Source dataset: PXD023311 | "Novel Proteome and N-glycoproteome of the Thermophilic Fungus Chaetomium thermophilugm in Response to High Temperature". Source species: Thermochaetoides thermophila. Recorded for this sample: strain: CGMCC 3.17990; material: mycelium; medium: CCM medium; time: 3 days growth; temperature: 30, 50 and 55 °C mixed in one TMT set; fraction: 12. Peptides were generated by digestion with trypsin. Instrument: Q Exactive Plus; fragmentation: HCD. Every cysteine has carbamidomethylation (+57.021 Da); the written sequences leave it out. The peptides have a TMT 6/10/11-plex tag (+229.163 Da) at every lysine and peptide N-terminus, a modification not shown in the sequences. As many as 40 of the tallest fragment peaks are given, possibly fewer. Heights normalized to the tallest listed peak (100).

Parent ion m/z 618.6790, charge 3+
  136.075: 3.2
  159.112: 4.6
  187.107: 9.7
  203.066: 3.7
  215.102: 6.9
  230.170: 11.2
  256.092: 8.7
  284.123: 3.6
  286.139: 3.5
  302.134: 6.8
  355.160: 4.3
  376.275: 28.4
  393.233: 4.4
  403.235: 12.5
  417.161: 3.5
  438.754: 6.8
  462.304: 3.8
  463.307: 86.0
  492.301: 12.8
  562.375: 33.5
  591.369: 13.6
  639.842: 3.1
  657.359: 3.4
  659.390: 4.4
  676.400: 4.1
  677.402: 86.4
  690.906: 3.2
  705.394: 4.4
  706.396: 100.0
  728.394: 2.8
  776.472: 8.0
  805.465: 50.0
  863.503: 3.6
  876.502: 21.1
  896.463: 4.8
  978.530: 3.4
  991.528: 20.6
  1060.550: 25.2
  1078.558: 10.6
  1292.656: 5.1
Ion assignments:
- 136.075: imm. Y
- 159.112: internal SV-CO
- 187.107: internal SV
- 203.066: internal DS
- 215.102: internal VD
- 230.170: intact tag
- 284.123: internal DSV-H2O
- 286.139: internal DVA
- 302.134: internal DSV
- 376.275: y_1
- 393.233: b_1
- 417.161: internal DSVD
- 463.307: y_2
- 492.301: b_2
- 562.375: y_3
- 591.369: b_3
- 659.390: y_4-H2O
- 677.402: y_4
- 706.396: b_4
- 776.472: y_5
- 805.465: b_5
- 863.503: y_6
- 876.502: b_6
- 978.530: y_7
- 991.528: b_7
- 1060.550: b_8-H2O
- 1078.558: b_8
- 1292.656: b_10
Assignment: YVVDVADSVDVSK
Posterior probability: 0.99
PTMs: only the fixed ones
Elemental formula: C77[13C]8H138N16[15N]2O27
Calculated mass: 1853.0188 Da
Matched intensity: 90%
Precursor neutral mass: 1853.015 Da
Order taken from the database: none